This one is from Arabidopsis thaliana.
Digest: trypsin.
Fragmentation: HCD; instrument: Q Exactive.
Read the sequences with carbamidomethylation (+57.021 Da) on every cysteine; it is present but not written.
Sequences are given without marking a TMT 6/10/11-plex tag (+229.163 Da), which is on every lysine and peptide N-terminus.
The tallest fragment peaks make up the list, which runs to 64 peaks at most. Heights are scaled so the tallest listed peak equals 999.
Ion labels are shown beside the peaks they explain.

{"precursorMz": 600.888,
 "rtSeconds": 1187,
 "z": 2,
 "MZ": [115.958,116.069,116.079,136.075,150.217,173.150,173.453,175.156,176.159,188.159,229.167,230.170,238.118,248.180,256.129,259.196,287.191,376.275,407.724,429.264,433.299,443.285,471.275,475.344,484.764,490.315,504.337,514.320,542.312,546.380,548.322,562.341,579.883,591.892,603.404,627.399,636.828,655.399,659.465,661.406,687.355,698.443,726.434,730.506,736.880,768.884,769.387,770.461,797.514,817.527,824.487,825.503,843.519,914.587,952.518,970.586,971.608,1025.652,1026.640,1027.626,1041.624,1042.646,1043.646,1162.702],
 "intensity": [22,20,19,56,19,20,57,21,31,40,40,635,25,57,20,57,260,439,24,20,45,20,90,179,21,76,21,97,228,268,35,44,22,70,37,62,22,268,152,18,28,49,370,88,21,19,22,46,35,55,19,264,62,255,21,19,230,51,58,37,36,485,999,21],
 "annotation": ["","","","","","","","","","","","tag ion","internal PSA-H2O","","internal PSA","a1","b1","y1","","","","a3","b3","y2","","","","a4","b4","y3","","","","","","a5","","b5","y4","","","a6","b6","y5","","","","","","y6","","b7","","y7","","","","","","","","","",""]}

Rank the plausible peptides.
1. GPSALAVK, probability 99%

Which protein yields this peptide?
Fructose-bisphosphate aldolase 1, chloroplastic (FBA1, Q9SJU4), residues 196 to 203; the same sequence is also encoded elsewhere (other genes: 5).

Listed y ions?
y1, y2, y3, y4, y5, y6 and y7.